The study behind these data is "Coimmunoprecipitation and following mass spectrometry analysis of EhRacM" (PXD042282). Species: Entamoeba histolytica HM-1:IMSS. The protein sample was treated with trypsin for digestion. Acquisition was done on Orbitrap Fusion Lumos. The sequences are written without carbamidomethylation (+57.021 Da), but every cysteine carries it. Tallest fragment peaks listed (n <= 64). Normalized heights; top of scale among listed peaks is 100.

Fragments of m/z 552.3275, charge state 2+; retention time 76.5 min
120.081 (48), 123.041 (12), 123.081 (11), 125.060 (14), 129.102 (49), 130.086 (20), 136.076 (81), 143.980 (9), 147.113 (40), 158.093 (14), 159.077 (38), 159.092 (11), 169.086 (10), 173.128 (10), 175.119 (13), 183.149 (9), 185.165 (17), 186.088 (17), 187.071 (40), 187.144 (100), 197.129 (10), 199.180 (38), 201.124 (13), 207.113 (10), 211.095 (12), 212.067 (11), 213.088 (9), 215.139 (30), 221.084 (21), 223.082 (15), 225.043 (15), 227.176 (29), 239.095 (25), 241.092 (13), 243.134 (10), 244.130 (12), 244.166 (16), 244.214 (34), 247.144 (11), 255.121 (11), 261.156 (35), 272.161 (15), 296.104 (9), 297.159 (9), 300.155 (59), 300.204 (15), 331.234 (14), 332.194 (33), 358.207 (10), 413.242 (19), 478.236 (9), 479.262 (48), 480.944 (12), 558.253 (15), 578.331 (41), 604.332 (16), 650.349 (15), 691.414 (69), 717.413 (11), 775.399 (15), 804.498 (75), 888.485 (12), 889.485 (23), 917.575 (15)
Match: N(deam)AILLVFANK
Confidence: near certain, 98%
Modified residues: deamidation on N1
Theoretical neutral mass: 1102.6386 Da
Precursor mass error: +1.6 ppm
Share of listed intensity explained: 51%
Backbone bonds with an ion: 8 of 9
From protein: ADP-ribosylation factor (EHI_073470, C4LXL1)
Protein positions: 114-123
Organism: Entamoeba histolytica
What each peak is:
147.113  y1
261.156  y2
332.194  y3
479.262  y4
578.331  y5
691.414  y6
804.498  y7
917.575  y8
187.071  b2
300.155  b3
413.242  b4
129.102  y1-18
130.086  y1-17
244.130  y2-17
159.077  a2
272.161  a3
158.093  internal-AN-28
186.088  internal-AN
199.180  internal-IL-28
227.176  internal-IL
247.144  internal-VF
120.081  imm. F